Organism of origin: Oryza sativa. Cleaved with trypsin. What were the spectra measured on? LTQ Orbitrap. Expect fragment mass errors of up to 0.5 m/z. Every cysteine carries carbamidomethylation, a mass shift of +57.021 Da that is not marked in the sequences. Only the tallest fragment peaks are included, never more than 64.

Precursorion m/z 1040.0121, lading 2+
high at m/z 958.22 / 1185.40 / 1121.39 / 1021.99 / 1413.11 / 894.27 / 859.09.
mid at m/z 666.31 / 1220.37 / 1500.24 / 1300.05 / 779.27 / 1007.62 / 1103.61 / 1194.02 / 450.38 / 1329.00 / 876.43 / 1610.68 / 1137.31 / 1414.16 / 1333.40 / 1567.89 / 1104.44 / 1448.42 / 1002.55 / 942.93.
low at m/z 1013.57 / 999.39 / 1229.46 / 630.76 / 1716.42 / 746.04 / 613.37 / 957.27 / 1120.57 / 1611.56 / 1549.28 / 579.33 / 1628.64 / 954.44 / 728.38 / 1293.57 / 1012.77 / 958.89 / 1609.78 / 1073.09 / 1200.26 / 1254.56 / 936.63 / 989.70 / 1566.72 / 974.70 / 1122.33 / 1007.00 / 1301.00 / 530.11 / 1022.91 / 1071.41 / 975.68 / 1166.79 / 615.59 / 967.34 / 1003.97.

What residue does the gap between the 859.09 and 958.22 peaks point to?
Gap 99.13: valine (V), residue mass 99.07.

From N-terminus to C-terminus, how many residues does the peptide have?
19 residues long.

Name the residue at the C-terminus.
That is lysine (K).

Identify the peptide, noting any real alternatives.
[Acetyl]-SSSLLTDLVNLDLSESTDK
P(correct): 99%

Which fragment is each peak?
y(4) (450.38), b(5) (530.11), y(5) (579.33), b(6)-18 (613.37), y(6) (666.31), b(7)-18 (728.38), b(7) (746.04), y(7) (779.27), b(8) (859.09), y(8) (894.27), b(9) (958.22), y(10) (1121.39), y(10) M+1 (1122.33), b(11) (1185.40), y(11) (1220.37), y(12) (1333.40), y(13) (1448.42)

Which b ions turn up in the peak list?
b5, b7, b8, b9 and b11.

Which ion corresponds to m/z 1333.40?
The ion y(12) accounts for m/z 1333.40: the last 12 residues (LVNLDLSESTDK), charge 1+.

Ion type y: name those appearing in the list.
y4, y5, y6, y7, y8, y10, y11, y12 and y13.